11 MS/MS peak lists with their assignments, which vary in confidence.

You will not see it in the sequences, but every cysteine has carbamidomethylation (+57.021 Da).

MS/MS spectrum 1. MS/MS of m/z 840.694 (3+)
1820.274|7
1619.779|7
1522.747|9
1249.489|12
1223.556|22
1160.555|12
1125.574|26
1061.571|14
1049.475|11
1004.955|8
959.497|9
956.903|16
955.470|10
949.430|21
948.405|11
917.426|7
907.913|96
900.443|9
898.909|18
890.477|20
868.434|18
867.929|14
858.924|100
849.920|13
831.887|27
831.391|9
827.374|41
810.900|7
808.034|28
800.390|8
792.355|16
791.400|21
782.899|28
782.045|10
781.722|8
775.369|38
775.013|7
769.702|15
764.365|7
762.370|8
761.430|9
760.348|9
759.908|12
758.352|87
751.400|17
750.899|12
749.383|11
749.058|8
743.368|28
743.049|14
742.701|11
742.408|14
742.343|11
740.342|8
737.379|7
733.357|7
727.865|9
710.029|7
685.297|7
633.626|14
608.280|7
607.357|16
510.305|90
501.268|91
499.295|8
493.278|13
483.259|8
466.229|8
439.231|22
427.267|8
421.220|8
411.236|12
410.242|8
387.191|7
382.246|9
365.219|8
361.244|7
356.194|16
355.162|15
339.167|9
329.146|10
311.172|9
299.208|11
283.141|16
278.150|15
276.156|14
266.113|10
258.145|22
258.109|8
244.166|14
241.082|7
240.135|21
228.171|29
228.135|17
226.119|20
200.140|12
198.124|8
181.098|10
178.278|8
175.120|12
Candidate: VKAQT[+79.9663]PPGPSLS[+79.9663]GSKS[+79.9663]PCPQEK
Chance of being right: 40%
Alternatives: VKAQT[+79.9663]PPGPSLSGS[+79.9663]KS[+79.9663]PCPQEK 30%; VKAQT[+79.9663]PPGPS[+79.9663]LSGSKS[+79.9663]PCPQEK 25%
The site of the modification is ambiguous.
Precursor neutral mass: 2519.060 Da
Matched peaks, taking the likeliest candidate: {"907.913": "y17-H3PO4²⁺", "501.268": "y4", "510.305": "b5-H3PO4", "758.352": "y6", "827.374": "y7-H3PO4", "228.171": "b2", "808.034": "parent-H3PO4³⁺", "258.145": "y2-H2O", "956.903": "y17²⁺", "607.357": "b6-H3PO4", "355.162": "internal PQE", "276.156": "y2", "299.208": "b3", "749.383": "b15-H3PO4²⁺", "955.470": "y8-H3PO4", "761.430": "b8-H3PO4", "339.167": "internal PGPS", "483.259": "y4-H2O", "410.242": "b4-NH3", "427.267": "b4", "740.342": "y6-H2O", "608.280": "b5", "387.191": "y3-NH3"}

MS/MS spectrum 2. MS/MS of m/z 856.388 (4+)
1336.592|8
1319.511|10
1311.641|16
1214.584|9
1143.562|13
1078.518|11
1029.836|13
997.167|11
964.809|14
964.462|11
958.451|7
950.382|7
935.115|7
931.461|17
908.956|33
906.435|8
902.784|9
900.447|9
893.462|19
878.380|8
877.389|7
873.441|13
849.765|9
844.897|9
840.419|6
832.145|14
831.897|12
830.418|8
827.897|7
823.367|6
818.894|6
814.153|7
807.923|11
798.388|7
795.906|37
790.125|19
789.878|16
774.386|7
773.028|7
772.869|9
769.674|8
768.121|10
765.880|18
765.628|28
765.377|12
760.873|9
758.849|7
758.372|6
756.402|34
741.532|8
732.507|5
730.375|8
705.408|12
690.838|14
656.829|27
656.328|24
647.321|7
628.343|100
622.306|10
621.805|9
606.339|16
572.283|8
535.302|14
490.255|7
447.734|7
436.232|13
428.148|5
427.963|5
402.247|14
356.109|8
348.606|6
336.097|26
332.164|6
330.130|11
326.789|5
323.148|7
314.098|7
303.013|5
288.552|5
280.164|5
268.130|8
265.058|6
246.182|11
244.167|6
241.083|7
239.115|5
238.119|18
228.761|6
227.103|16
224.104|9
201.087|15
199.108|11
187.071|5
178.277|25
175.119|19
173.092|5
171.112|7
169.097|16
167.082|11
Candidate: unidentified
Precursor neutral mass: 3421.523 Da

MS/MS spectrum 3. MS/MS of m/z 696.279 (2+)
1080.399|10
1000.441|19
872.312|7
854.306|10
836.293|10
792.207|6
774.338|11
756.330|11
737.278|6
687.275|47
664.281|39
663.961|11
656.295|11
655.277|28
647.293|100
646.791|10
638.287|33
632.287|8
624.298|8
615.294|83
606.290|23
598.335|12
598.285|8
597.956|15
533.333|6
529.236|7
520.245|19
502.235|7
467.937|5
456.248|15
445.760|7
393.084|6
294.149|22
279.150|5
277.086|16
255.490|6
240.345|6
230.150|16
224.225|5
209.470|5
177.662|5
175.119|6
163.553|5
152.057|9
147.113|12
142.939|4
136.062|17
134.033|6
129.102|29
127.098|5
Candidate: none found
Precursor neutral mass: 1390.543 Da

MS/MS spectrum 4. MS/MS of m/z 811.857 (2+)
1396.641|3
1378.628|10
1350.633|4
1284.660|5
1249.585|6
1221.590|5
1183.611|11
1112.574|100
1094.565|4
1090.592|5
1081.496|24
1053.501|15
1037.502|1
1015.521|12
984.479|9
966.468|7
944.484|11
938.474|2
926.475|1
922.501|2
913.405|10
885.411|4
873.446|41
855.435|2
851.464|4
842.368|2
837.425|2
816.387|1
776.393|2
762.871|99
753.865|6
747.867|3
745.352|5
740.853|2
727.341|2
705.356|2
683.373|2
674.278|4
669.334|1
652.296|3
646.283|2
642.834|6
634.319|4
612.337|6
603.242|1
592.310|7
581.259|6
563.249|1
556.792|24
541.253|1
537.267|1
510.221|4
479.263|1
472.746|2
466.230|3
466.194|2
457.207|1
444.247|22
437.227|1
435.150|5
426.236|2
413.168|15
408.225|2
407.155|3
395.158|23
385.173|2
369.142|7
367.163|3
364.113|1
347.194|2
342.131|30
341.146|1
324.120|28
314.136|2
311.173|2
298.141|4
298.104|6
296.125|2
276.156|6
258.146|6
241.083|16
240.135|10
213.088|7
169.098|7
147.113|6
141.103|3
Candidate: unassigned
Precursor neutral mass: 1621.699 Da

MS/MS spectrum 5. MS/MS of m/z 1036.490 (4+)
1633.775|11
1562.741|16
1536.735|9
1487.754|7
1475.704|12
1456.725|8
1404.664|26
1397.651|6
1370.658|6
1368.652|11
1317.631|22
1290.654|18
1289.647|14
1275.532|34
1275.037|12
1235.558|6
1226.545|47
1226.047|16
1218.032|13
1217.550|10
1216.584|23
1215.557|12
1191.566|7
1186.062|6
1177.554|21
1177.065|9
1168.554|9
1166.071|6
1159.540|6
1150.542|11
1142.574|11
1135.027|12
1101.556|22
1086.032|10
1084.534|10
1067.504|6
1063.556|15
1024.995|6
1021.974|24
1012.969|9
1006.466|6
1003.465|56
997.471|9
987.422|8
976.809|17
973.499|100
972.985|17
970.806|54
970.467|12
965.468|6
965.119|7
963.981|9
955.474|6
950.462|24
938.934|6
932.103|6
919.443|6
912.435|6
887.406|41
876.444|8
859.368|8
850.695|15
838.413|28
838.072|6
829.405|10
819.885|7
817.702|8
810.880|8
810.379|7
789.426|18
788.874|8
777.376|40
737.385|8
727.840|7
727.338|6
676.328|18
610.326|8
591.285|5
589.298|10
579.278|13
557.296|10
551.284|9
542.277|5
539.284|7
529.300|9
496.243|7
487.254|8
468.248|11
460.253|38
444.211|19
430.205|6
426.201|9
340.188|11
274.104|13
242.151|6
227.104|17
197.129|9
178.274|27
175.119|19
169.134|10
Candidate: GRTDRSS[+79.9663]VKT[+79.9663]PETVVPTAPELQASASTDQPVTSEPTSR
Chance of being right: 30%
Alternatives: GRTDRS[+79.9663]SVKT[+79.9663]PETVVPTAPELQASASTDQPVTSEPTSR 25%; GRTDRSS[+79.9663]VKTPET[+79.9663]VVPTAPELQASASTDQPVTSEPTSR 15%; GRTDRS[+79.9663]SVKTPET[+79.9663]VVPTAPELQASASTDQPVTSEPTSR 10%; something else 20%
The site of the modification is ambiguous.
Precursor neutral mass: 4141.931 Da
Matched peaks, taking the likeliest candidate: {"973.499": "y9", "887.406": "b15²⁺", "777.376": "y7", "460.253": "y4", "838.413": "b15-H3PO4²⁺", "1404.664": "y13", "1021.974": "b18²⁺", "1216.584": "y11", "1317.631": "y12", "1101.556": "y10", "1177.554": "y23-NH3²⁺ iso1", "175.119": "y1", "676.328": "y6", "227.104": "internal PE", "972.985": "b18-H3PO4²⁺", "1562.741": "y15", "1475.704": "y14", "1135.027": "b20²⁺", "340.188": "internal PEL", "1633.775": "y16", "1150.542": "b10-H3PO4", "1142.574": "b21-H3PO4²⁺", "468.248": "internal PELQ", "1086.032": "b20-H3PO4²⁺", "169.134": "internal VP-CO", "589.298": "y5", "1084.534": "y10-NH3", "1536.735": "b29-H3PO4²⁺", "551.284": "y10²⁺", "197.129": "internal VP", "1012.969": "b18-H2O²⁺", "1177.065": "y23-NH3²⁺", "876.444": "y8", "487.254": "y9²⁺", "788.874": "b14-H3PO4²⁺", "539.284": "internal PELQA", "496.243": "internal PTAPE", "1191.566": "b21²⁺", "430.205": "b4", "1067.504": "b9", "242.151": "internal LQ", "542.277": "y10-H2O²⁺"}

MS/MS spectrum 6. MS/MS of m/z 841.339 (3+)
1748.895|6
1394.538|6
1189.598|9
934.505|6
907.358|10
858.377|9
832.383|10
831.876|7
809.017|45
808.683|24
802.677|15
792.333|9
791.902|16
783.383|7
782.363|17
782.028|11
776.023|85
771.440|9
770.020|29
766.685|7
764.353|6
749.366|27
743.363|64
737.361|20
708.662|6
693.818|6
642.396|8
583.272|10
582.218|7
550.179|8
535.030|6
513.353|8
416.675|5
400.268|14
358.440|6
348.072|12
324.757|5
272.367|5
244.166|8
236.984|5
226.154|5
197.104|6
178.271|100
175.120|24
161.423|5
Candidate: no confident match
Precursor neutral mass: 2520.995 Da

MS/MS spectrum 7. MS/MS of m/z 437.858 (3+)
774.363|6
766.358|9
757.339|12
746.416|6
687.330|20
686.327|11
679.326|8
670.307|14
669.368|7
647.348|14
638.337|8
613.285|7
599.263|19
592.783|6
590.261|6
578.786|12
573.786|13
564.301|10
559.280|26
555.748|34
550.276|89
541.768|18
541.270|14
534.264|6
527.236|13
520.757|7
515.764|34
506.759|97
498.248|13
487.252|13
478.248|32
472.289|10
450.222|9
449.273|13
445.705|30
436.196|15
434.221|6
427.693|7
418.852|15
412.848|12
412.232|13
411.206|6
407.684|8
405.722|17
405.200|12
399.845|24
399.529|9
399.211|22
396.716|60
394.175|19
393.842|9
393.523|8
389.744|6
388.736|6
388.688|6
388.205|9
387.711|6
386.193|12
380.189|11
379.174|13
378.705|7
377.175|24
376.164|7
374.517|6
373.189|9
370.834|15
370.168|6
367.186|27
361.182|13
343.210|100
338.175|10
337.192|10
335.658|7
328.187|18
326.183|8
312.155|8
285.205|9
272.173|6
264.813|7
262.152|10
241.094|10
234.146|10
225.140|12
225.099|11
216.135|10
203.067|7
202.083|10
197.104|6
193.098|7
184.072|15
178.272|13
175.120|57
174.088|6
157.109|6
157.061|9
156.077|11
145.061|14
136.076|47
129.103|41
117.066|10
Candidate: GGSGYHSRS[+79.9663]PAR
Chance of being right: 90%
Alternatives: GGSGYHS[+79.9663]RSPAR 10%
The site of the modification is ambiguous.
Share of listed intensity explained: 52%
Precursor neutral mass: 1310.552 Da
Order not shown by the fragments: S7-S9, P10-A11
Matched peaks, taking the likeliest candidate: {"343.210": "y3", "506.759": "y9-H3PO4²⁺", "550.276": "y10-H3PO4²⁺", "396.716": "y7-H3PO4²⁺", "175.120": "y1", "136.076": "imm. Y", "555.748": "y9²⁺", "478.248": "y8-H3PO4²⁺", "445.705": "y7²⁺", "399.845": "y10³⁺", "377.175": "y6²⁺", "599.263": "y10²⁺", "328.187": "y6-H3PO4²⁺", "436.196": "b9-H3PO4²⁺", "184.072": "b3-H2O", "370.834": "y9³⁺", "418.852": "y11³⁺", "145.061": "internal GS", "412.232": "y4-H3PO4", "527.236": "y8²⁺", "405.200": "parent-H3PO4³⁺", "578.786": "y11-H3PO4²⁺", "225.099": "internal HS", "241.094": "b4-H2O", "202.083": "b3", "117.066": "internal GS-CO", "326.183": "y3-NH3", "197.104": "internal HS-CO", "590.261": "y10-H2O²⁺", "157.109": "y1-H2O", "174.088": "a3"}

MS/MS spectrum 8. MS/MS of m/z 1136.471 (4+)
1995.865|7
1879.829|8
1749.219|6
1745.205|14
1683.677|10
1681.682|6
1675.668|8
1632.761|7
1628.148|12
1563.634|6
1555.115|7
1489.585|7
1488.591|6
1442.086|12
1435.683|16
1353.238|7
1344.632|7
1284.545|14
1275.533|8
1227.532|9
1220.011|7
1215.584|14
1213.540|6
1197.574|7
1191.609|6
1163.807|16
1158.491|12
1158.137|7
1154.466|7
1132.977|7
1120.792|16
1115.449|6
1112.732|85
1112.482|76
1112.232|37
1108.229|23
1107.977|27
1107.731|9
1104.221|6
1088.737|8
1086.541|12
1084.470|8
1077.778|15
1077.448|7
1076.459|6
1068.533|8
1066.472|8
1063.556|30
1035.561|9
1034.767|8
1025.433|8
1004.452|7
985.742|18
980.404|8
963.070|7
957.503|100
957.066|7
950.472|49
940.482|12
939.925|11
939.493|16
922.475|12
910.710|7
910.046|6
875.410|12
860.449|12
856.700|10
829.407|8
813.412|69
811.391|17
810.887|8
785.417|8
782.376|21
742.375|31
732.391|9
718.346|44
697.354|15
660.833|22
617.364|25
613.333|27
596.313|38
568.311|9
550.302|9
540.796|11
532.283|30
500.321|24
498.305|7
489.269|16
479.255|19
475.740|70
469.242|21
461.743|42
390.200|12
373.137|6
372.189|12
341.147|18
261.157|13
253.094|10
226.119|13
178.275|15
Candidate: LLRDDEAHLQEDQGEEECFHDCS[+79.9663]ASFEEEPGADKVENK
Chance of being right: 50%
Alternatives: LLRDDEAHLQEDQGEEECFHDCSAS[+79.9663]FEEEPGADKVENK 45%
The site of the modification is ambiguous.
Precursor neutral mass: 4541.855 Da
Matched peaks, taking the likeliest candidate: {"957.503": "y9", "475.740": "b8²⁺", "813.412": "b7", "950.472": "b8", "718.346": "b12²⁺", "596.313": "b10²⁺", "742.375": "b6", "532.283": "b9²⁺", "1063.556": "b9", "613.333": "b5", "617.364": "y5", "660.833": "b11²⁺", "782.376": "b13²⁺", "469.242": "internal PGADK", "479.255": "y9²⁺", "341.147": "internal PGAD", "1435.683": "b12", "939.493": "y9-H2O", "489.269": "y4", "1215.584": "y11", "226.119": "internal PGA", "261.157": "y2", "875.410": "b15²⁺", "922.475": "a8", "390.200": "y3", "940.482": "y9-NH3", "372.189": "y3-H2O", "1086.541": "y10", "860.449": "y8", "939.925": "b16²⁺", "253.094": "internal HD", "732.391": "y6", "568.311": "internal PGADKV", "1035.561": "a9", "810.887": "b14²⁺", "1275.533": "b21-NH3²⁺", "1084.470": "b18²⁺", "785.417": "y7-H2O", "1068.533": "y10-H2O", "498.305": "b4", "1004.452": "b17²⁺", "1197.574": "y11-H2O", "1344.632": "y12", "373.137": "internal QED", "1191.609": "b10"}

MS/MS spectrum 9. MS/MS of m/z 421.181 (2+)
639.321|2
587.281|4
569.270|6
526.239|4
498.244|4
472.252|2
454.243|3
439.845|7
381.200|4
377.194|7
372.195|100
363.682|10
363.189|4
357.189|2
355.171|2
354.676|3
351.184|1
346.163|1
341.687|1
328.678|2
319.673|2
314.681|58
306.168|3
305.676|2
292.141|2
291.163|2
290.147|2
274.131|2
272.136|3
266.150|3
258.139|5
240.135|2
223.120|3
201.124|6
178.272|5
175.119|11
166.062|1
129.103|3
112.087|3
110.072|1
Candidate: none found
Precursor neutral mass: 840.347 Da

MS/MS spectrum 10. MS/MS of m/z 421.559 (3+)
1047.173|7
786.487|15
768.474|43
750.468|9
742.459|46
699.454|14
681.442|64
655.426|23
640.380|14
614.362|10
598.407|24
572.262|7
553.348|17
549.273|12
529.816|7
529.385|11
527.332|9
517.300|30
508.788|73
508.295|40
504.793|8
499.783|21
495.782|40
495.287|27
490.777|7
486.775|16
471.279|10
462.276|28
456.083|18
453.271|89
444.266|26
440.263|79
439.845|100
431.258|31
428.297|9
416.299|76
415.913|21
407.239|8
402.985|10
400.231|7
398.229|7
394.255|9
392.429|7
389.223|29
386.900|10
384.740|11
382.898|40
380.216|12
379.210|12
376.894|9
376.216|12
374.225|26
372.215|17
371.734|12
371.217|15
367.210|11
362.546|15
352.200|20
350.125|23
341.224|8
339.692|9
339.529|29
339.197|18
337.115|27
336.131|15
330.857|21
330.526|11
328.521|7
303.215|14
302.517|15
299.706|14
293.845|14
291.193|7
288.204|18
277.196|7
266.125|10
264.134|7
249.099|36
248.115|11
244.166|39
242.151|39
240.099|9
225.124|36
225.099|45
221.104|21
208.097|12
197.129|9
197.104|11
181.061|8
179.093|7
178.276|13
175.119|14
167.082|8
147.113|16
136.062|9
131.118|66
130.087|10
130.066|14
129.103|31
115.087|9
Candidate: LQHSTS[+79.9663]ILRK
Chance of being right: 95%
Share of listed intensity explained: 16%
Precursor neutral mass: 1261.655 Da
Order not shown by the fragments: L1-Q2, S4-S6
Matched peaks: {"416.299": "y3", "242.151": "b2", "225.124": "b2-NH3", "129.103": "y1-H2O", "462.276": "y8-H3PO4²⁺", "598.407": "y5-H3PO4", "147.113": "y1", "786.487": "y7-H3PO4", "303.215": "y2", "699.454": "y6-H3PO4", "299.706": "y5-H3PO4²⁺", "379.210": "b3", "529.385": "y4", "130.087": "y1-NH3", "339.692": "y5-H2O²⁺"}

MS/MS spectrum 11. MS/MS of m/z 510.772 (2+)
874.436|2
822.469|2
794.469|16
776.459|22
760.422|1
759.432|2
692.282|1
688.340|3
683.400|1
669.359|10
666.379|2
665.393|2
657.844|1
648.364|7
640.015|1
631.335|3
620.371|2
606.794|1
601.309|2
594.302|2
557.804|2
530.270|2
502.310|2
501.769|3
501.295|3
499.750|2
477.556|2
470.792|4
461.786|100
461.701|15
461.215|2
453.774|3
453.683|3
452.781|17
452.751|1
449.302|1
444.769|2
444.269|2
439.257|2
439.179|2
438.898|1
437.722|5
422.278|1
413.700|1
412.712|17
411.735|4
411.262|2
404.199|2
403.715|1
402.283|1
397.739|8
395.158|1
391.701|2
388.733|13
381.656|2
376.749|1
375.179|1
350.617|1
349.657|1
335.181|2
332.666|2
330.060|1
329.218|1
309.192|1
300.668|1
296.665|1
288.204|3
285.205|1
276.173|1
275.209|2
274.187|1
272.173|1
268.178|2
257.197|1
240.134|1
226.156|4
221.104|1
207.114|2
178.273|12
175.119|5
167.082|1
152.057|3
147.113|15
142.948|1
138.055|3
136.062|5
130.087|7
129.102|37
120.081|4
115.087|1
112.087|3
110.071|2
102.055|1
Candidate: unassigned
Precursor neutral mass: 1019.529 Da

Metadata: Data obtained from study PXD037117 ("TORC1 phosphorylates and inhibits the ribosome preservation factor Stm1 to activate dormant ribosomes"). Species listed for the study: Saccharomyces cerevisiae and Homo sapiens. Recorded on Orbitrap Fusion Lumos.